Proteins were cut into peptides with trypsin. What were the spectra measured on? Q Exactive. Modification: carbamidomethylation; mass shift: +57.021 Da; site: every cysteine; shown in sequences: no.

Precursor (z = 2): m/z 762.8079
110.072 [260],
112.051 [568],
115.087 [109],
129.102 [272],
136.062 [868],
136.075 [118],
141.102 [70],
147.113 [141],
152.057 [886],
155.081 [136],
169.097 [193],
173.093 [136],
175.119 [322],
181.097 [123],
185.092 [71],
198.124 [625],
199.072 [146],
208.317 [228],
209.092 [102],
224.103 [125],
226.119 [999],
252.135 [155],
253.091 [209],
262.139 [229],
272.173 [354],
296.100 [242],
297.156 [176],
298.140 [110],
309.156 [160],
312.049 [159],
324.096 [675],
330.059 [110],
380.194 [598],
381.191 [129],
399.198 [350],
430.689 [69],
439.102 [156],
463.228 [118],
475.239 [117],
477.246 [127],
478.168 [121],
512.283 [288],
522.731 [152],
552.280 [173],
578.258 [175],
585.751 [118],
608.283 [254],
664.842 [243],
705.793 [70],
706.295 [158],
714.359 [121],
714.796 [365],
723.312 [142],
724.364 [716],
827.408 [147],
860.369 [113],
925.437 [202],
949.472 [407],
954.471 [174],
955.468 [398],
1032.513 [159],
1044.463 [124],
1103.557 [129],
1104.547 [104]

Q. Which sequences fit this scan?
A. S[Phospho]GVAT[Phospho]PQPDLHDK, 0.99

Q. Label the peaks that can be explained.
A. b(3)-H3PO4 = 226.119; y(6) = 724.364; b(3) = 324.096; y(8) = 949.472; y(3) = 399.198; y(4) = 512.283; y(1)-H2O = 129.102; immonium H = 110.072; a(3) = 296.100; y(2) = 262.139; b(4)-H3PO4 = 297.156; int. PDLHD = 578.258; y(10)-H3PO4^2+ = 552.280; y(9)-H3PO4 = 1032.513; y(1) = 147.113; y(10)-H3PO4 = 1103.557; y(3)-H2O = 381.191; b(5)-H3PO4 = 478.168; int. PDLH = 463.228; y(8)^2+ = 475.239

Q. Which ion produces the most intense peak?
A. m/z 226.119 is due to b(3)-H3PO4, that is, the first 3 residues (SGV), charge 1+ after loss of phosphoric acid.